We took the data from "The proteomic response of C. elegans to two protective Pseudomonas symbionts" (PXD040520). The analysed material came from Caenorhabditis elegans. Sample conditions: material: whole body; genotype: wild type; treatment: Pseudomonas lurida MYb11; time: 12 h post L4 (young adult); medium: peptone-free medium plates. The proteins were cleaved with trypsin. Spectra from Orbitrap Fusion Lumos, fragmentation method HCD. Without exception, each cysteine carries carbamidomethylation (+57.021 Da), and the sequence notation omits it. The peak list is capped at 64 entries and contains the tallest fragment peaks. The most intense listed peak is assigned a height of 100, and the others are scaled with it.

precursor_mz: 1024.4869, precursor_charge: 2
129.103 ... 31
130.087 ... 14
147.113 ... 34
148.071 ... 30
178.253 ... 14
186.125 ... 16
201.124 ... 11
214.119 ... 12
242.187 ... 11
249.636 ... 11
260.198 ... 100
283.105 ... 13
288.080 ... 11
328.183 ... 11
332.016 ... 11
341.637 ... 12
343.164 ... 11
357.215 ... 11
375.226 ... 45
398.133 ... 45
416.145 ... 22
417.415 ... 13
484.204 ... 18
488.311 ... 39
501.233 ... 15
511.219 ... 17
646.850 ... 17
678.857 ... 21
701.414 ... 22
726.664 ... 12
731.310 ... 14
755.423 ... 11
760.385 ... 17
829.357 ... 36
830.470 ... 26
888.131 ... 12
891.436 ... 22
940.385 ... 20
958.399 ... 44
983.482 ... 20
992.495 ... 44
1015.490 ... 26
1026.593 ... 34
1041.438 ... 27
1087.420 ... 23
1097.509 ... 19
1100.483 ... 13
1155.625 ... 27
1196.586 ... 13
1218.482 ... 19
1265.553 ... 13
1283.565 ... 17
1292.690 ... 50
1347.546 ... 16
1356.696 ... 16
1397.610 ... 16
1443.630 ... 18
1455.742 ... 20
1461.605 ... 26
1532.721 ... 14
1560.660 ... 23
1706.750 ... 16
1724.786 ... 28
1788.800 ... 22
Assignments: 147.113 (y(1) +K), 260.198 (y(2) +L), 375.226 (y(3) +D), 488.311 (y(4) +I), 701.414 (y(7) +GGV), 830.470 (y(8) +E), 1356.696 (y(12)), 678.857 (y(12)²⁺), 760.385 (y(13)²⁺ +Y), 416.145 (b(4)), 829.357 (b(7) +LYH), 958.399 (b(8) +E), 1347.546 (b(11) +M(+15.99)IE), 1461.605 (b(13) +GG), 731.310 (b(13)²⁺), 1560.660 (b(14) +V), 1788.800 (b(16) +ID), 129.103 (y(1)-H2O), 130.087 (y(1)-NH3), 242.187 (y(2)-H2O), 357.215 (y(3)-H2O), 1026.593 (y(10)-CH4SO), 1292.690 (y(12)-CH4SO), 646.850 (y(12)-CH4SO²⁺), 283.105 (b(3)-H2O), 398.133 (b(4)-H2O), 511.219 (b(5)-H2O), 940.385 (b(8)-H2O), 1041.438 (b(9)-CH4SO), 1087.420 (b(9)-H2O), 1283.565 (b(11)-CH4SO), 1397.610 (b(13)-CH4SO), 1724.786 (b(16)-CH4SO), 992.495 (parent-CH4SO²⁺), 1015.490 (parent-H2O²⁺), 214.119 (internal GGV), 343.164 (internal NDL)
First choice: EGNDLYHEM(+15.99)IEGGVIDLK
Certainty: secure
Also possible: none found
Protein: ATP synthase subunit beta, mitochondrial (atp-2, P46561)
Position in protein: 251-268
Organism: Caenorhabditis elegans
Order taken from the database: E1-D4, M9-I10